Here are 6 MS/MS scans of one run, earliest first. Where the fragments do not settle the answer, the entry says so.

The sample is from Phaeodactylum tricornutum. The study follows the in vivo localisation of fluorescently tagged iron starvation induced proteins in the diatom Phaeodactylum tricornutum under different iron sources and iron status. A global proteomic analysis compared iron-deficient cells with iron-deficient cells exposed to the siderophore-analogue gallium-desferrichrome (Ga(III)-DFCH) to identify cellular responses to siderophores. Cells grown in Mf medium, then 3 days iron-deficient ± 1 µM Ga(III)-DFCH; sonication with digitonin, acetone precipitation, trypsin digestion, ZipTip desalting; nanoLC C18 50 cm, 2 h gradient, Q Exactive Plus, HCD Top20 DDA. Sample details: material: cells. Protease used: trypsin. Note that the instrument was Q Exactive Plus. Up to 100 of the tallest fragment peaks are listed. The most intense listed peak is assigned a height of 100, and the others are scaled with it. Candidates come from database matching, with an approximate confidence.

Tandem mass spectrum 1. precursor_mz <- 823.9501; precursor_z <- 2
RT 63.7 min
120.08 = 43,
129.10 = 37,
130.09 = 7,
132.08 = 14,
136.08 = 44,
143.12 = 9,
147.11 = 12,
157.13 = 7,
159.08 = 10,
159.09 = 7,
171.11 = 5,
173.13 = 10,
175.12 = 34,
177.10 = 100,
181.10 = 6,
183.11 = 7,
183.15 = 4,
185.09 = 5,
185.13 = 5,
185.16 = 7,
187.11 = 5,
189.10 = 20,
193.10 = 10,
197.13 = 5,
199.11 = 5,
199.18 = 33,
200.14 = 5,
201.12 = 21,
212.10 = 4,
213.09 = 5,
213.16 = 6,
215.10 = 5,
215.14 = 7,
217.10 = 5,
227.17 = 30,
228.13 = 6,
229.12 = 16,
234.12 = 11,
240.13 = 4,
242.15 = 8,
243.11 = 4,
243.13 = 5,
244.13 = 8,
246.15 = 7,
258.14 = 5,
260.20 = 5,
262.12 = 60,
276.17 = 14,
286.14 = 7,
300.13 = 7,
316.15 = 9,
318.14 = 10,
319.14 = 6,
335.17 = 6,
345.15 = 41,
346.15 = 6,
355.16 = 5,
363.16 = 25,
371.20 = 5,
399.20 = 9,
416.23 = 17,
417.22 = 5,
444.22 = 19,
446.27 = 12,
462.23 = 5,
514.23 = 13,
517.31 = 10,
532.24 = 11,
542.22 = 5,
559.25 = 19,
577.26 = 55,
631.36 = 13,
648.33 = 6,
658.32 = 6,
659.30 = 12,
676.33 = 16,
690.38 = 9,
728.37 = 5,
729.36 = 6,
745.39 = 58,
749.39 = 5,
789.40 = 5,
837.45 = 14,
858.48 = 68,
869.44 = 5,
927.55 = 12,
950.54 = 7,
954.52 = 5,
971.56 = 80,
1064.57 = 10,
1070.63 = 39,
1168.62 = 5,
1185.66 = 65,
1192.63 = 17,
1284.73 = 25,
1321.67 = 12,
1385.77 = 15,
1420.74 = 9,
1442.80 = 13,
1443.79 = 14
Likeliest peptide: [Carbamidomethyl]-FGTVDVLINNAGITR
ID confidence: 0.60
Peak identities:
177.10 a1
971.56 y9
858.48 y8
1185.66 y11
262.12 b2
745.39 y7
577.26 b5
120.08 F immonium
345.15 b3-H2O
1070.63 y10
175.12 y1
199.18 internal-LI-CO
227.17 internal-LI
363.16 b3
1284.73 y12
201.12 internal-TV
444.22 b4-H2O
559.25 b5-H2O
676.33 b6
1385.77 y13
276.17 y2
1443.79 y14 iso1
1442.80 y14
631.36 y6
446.27 y4
234.12 a2
173.13 internal-TV-CO
159.08 internal-GT
517.31 y5
316.15 internal-TVD
143.12 internal-GI-CO
242.15 internal-AGI
183.11 internal-TV-H2O
215.14 internal-IT
185.16 internal-VL-CO
300.13 internal-NNA
213.16 internal-VL
228.13 internal-IN
648.33 a6
658.32 b6-H2O
335.17 a3
728.37 y7-NH3
258.14 internal-GTV
462.23 b4
215.10 internal-VD
197.13 internal-IT-H2O
187.11 internal-VD-CO
200.14 internal-IN-CO
1168.62 y11-NH3
171.11 internal-GI
240.13 internal-GTV-H2O
243.11 internal-NAG

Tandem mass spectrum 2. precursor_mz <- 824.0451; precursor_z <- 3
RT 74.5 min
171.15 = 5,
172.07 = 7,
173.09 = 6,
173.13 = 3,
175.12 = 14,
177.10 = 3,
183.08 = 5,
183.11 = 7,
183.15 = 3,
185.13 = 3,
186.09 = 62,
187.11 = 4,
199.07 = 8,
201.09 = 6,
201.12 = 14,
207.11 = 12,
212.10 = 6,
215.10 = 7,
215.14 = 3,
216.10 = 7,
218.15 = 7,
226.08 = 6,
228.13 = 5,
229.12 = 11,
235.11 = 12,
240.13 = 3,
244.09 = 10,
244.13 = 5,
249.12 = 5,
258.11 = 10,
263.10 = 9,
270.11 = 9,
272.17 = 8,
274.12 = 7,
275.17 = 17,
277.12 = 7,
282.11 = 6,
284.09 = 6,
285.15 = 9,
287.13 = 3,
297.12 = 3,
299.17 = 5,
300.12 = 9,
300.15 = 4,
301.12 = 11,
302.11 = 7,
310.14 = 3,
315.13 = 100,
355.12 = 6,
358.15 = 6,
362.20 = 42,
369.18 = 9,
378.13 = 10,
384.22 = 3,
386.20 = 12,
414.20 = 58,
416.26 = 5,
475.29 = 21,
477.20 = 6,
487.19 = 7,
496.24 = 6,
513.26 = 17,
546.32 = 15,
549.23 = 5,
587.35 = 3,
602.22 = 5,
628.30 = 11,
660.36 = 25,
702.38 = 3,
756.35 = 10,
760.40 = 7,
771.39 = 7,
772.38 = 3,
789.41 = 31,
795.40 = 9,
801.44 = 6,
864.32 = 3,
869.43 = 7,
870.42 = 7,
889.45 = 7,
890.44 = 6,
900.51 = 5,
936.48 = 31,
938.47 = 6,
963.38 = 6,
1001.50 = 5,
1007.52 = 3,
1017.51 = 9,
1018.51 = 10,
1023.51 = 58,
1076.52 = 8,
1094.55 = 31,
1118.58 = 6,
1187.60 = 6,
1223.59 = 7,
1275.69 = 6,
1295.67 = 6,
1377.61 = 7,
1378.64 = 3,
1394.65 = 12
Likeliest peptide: [Carbamidomethyl]-GAEVVDFDWGNEASFENALSGAK
ID confidence: 0.75
Peak identities:
315.13 b3
186.09 b2
1023.51 y10
414.20 b4
362.20 y4
1094.55 y11
789.41 y8
936.48 y9
660.36 y7
475.29 y5
513.26 b5
275.17 y3
546.32 y6
201.12 y2-NH3
207.11 internal-SF-CO
235.11 internal-SF
1394.65 y14
386.20 y8-H2O++
628.30 b6
301.12 internal-GNE
229.12 internal-EV
378.13 internal-DFD
244.09 internal-NE
263.10 internal-DF
274.12 internal-DW-CO
216.10 internal-SGA
172.07 internal-GN
771.39 y8-H2O
487.19 internal-WGNE
302.11 internal-DW
1377.61 y14-NH3
1223.59 y12
215.10 internal-VD
277.12 internal-FE
218.15 y2
201.09 internal-AE
477.20 internal-VDFD
226.08 internal-NE-H2O
173.09 y4-NH3++
358.15 internal-WGN
299.17 internal-NAL
249.12 internal-FE-CO
183.08 internal-AE-H2O
300.15 internal-AEV
187.11 internal-VD-CO
287.13 a3
297.12 b3-H2O
772.38 y8-NH3
185.13 internal-AL

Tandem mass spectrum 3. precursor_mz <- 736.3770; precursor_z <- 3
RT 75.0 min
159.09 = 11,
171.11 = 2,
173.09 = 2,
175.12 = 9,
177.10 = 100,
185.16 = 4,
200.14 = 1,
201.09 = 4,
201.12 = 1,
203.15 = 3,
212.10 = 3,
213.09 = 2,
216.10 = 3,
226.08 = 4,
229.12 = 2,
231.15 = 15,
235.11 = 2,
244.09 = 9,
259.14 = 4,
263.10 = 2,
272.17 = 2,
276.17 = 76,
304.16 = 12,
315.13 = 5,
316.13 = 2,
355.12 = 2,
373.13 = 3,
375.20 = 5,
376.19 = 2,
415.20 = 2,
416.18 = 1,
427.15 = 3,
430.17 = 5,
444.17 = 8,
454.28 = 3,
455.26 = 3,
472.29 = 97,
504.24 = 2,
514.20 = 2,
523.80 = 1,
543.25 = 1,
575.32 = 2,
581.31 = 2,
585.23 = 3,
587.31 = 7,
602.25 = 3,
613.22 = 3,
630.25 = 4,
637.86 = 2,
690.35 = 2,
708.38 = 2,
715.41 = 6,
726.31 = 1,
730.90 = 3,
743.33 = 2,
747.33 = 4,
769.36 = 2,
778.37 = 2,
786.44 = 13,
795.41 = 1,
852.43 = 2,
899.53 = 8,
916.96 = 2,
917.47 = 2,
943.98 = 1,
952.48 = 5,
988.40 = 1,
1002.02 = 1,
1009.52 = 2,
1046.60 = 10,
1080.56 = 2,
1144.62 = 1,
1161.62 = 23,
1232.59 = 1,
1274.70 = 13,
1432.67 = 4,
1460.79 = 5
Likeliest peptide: [Carbamidomethyl]-FVAENEWIDFLAKDPSIR
ID confidence: 0.85
Peak identities:
177.10 a1
472.29 y4
276.17 a2
1161.62 y10
786.44 y7
1274.70 y11
304.16 b2
159.09 W immonium
1046.60 y9
175.12 y1
244.09 internal-EN
444.17 internal-AENE
899.53 y8
587.31 y5
715.41 y6
375.20 b3
430.17 internal-NEW
1460.79 y12
952.48 y16++
315.13 internal-AEN
201.09 internal-AE
747.33 b6
226.08 internal-EN-H2O
455.26 y4-NH3
373.13 internal-ENE
730.90 y12++
454.28 y4-H2O
216.10 internal-EN-CO
917.47 y15++ iso1
376.19 internal-IDF
173.09 internal-AE-CO
581.31 y10++
355.12 internal-ENE-H2O
235.11 internal-DF-CO
637.86 y11++
316.13 internal-EW
213.09 internal-DP
916.96 y15++
229.12 internal-ID
171.11 internal-VA
504.24 b4
415.20 internal-WID
263.10 internal-DF
1002.02 y17++
200.14 internal-AK
201.12 internal-SI
523.80 y9++
795.41 y13++

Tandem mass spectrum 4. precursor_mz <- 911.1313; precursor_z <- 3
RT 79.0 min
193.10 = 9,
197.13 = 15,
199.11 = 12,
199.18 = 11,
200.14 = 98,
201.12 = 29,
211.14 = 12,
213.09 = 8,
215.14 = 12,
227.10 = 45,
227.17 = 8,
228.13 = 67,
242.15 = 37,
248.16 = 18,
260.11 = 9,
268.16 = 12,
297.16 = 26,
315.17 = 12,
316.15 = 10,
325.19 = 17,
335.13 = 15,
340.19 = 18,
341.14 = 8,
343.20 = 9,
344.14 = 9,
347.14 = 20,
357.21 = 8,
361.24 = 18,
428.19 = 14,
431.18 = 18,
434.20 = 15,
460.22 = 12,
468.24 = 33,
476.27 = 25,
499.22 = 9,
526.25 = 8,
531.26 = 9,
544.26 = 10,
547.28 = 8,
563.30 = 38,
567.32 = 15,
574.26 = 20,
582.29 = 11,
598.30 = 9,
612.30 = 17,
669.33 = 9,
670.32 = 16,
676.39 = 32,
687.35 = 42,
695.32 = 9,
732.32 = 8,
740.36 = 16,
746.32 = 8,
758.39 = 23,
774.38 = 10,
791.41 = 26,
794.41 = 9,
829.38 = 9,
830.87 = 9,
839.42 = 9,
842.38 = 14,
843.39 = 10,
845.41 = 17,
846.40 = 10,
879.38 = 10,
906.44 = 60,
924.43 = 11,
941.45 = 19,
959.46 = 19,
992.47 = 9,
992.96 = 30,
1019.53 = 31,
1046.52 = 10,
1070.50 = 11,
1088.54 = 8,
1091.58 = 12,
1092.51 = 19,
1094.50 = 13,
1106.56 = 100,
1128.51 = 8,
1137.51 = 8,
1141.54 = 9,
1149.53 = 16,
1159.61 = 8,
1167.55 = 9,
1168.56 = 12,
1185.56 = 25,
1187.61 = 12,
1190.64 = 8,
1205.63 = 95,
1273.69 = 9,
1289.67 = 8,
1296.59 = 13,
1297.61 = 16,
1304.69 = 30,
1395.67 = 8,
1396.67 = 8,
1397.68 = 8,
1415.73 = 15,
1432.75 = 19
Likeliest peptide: NISMQIASNPEIQVVSLDDISDLTK selected as M+1
ID confidence: 0.98
Peak identities:
1106.56 y10
200.14 a2
1205.63 y11
228.13 b2
906.44 y8
227.10 internal-PE
687.35 b6
563.30 y5
242.15 internal-QI
468.24 internal-PEIQ
676.39 y6
1019.53 y9
1304.69 y12
201.12 internal-IS
791.41 y7
297.16 b3-H2O
476.27 y4
1185.56 b11
758.39 b7
574.26 b5
347.14 internal-SMQ
941.45 b9-H2O
1432.75 y13
959.46 b9
431.18 internal-SLDD
361.24 y3
340.19 internal-PEI
248.16 y2
670.32 b6-NH3
1415.73 y13-NH3
197.13 internal-LT-H2O
428.19 b4-H2O
1168.56 b11-H2O iso1
215.14 internal-LT
199.11 internal-PE-CO
315.17 b3
460.22 internal-ISMQ
1187.61 y11-H2O
774.38 y7-NH3
316.15 internal-SLD
344.14 internal-LDD
1167.55 b11-H2O
260.11 internal-MQ
669.33 b6-H2O
1088.54 y10-H2O
341.14 internal-NPE

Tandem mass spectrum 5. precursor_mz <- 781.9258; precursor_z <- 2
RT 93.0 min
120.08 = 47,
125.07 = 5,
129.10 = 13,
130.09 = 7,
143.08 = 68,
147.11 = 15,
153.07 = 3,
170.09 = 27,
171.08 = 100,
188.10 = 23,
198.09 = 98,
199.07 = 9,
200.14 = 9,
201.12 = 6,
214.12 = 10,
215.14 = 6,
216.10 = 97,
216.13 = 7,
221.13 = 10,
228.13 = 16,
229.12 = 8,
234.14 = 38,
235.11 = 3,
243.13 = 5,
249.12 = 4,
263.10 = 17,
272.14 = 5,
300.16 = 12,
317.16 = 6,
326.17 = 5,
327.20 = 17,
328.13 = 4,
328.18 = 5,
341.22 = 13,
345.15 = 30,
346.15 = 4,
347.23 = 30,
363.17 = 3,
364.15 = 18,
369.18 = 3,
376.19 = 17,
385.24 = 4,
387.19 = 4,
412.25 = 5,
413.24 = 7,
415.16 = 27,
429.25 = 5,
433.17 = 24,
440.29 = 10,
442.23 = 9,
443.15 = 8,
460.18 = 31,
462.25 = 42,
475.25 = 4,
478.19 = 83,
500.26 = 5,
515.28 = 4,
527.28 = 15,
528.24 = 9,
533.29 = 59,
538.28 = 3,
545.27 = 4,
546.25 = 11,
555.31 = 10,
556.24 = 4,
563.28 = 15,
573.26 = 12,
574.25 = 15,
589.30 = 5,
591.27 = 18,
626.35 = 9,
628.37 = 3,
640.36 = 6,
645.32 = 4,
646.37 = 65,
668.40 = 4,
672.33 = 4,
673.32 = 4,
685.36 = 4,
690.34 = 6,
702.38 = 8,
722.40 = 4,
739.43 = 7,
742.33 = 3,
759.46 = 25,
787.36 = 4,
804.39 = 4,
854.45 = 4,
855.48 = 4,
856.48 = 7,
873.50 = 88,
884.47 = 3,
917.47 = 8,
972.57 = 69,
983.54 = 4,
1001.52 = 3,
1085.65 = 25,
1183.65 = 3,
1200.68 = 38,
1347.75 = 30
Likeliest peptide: unknown

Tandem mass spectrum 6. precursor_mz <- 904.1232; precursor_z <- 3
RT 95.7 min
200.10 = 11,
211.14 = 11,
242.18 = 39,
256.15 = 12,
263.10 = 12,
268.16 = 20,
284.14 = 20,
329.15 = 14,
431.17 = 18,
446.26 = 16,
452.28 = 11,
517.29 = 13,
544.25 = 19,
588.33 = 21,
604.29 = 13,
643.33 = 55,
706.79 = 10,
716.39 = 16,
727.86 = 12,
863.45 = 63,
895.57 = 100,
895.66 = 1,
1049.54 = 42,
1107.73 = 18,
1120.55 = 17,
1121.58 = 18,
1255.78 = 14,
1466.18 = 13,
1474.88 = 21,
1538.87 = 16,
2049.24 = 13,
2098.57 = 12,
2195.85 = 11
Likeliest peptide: FDPLGLAQVGSEQTFAWFQAAE[Carbamidomethyl]LK
ID confidence: 0.40
Peak identities:
863.45 y7
643.33 b6
1049.54 y8
242.18 y2-H2O
588.33 y5
268.16 internal-PLG
1120.55 y9
446.26 y3
716.39 y6
517.29 y4
263.10 b2
452.28 internal-PLGLA